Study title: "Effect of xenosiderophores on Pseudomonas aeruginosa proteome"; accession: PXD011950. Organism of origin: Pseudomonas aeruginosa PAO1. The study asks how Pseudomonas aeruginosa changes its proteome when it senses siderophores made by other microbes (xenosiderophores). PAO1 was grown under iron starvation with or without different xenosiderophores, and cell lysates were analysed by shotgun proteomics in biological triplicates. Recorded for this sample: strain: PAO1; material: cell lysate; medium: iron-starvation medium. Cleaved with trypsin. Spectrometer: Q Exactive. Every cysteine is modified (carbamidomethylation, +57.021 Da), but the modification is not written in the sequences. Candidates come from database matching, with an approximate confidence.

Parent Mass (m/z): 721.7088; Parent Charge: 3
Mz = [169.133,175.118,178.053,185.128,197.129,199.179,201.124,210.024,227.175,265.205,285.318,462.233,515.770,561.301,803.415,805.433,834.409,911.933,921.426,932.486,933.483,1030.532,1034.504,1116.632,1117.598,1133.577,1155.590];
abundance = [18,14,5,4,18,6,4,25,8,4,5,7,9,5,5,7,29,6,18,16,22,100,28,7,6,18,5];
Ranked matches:
1. KFAAAQSCGLVPVLCVGETR: 0.90
Modifications: only the fixed ones
Chemical formula: C93H155N27O28S2
Error: +3.2 ppm
Explained intensity: 72%
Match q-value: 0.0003
Protein match: Triosephosphate isomerase (tpiA, Q9HV51)
Protein positions: 112-131
Taxon: Pseudomonas aeruginosa
Stretches of unproven order: K1-G9, L14-C15, G17-T19
Fragment matches:
175.118	y(1)
462.233	y(4)
561.301	y(5)
834.409	y(7)
933.483	y(8)
1030.532	y(9)
515.770	y(9)^2
921.426	b(9)
1034.504	b(10)
1133.577	b(11)
169.133	int(VP-CO)
197.129	int(VP)